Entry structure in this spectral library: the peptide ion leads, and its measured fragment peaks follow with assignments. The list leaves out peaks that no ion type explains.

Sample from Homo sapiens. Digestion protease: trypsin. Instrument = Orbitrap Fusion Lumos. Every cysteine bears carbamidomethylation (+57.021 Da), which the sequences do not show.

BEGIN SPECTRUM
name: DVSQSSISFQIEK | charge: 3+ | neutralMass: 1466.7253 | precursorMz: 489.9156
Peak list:
{101.071, 115} (imm Q), {120.081, 178} (imm F), {129.103, 82} (y1-H2O), {147.113, 126} (y1), {187.108, 999} (a2), {198.088, 60} (SQ-H2O internal), {207.113, 174} (SF-CO internal), {215.103, 278} (b2), {216.098, 381} (SQ internal), {235.108, 77} (SF internal)
{242.150, 55} (QI internal), {258.145, 103} (y2-H2O), {276.133, 81} (FQ internal), {276.157, 83} (y2), {285.120, 104} (SQS-H2O internal), {303.131, 74} (SQS internal), {363.167, 190} (SFQ internal), {389.241, 182} (y3), {412.182, 68} (b4-H2O), {476.254, 75} (ISFQ internal)
{499.214, 61} (b5-H2O), {499.289, 63} (y4-H2O), {500.276, 123} (y4-NH3), {517.300, 171} (y4), {586.247, 75} (b6-H2O), {664.368, 235} (y5), {751.399, 722} (y6), {864.483, 121} (y7), {951.517, 59} (y8), {1038.549, 149} (y9)
END SPECTRUM
Match probability: 0.99

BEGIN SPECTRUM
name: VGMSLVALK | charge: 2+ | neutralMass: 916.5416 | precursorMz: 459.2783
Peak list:
{104.053, 408} (imm M), {129.102, 215} (a2), {130.086, 65} (y1-NH3), {147.113, 169} (y1), {157.097, 280} (b2), {201.123, 58} (SL internal), {219.080, 35} (MS internal), {260.197, 144} (y2), {276.102, 59} (GMS internal), {284.199, 45} (LVA internal)
{300.194, 78} (SLV internal), {331.234, 303} (y3), {371.230, 133} (SLVA internal), {389.186, 63} (GMSL internal), {430.303, 156} (y4), {488.253, 47} (b5), {543.387, 121} (y5), {630.419, 499} (y6), {761.459, 300} (y7), {818.481, 999} (y8)
END SPECTRUM
Match probability: 0.99

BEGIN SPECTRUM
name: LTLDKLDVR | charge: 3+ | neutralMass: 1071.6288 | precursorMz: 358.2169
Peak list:
{158.092, 63} (y1-NH3), {175.119, 295} (y1), {187.144, 598} (a2), {197.128, 94} (b2-H2O), {201.124, 70} (LD-CO internal), {215.139, 105} (b2), {229.118, 45} (LD internal), {244.129, 91} (DK internal), {274.188, 999} (y2), {315.700, 53} (y5++)
{373.217, 54} (y6++), {389.215, 136} (y3), {502.299, 181} (y4), {630.394, 168} (y5), {745.421, 317} (y6)
END SPECTRUM
Match probability: 0.99

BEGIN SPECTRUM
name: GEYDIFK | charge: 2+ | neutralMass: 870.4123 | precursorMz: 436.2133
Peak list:
{102.055, 239} (imm E), {120.081, 182} (imm F), {129.102, 302} (y1-H2O), {130.087, 184} (y1-NH3), {136.076, 586} (imm Y), {147.113, 400} (y1), {159.077, 999} (a2), {187.072, 372} (b2), {276.171, 98} (y2-H2O), {294.182, 801} (y2)
{392.181, 242} (YDI internal), {407.264, 241} (y3), {522.292, 299} (y4), {685.356, 558} (y5)
END SPECTRUM
Match probability: 0.99

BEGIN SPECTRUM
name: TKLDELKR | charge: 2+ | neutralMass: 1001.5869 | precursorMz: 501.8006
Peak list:
{175.119, 253} (y1), {212.139, 92} (b2-H2O), {230.150, 279} (b2), {325.223, 51} (b3-H2O), {343.234, 85} (b3), {416.302, 41} (y3), {451.277, 173} (y7++), {492.796, 64} (parent-H2O++), {545.341, 185} (y4), {660.368, 414} (y5)
{773.452, 999} (y6)
END SPECTRUM
Match probability: 0.99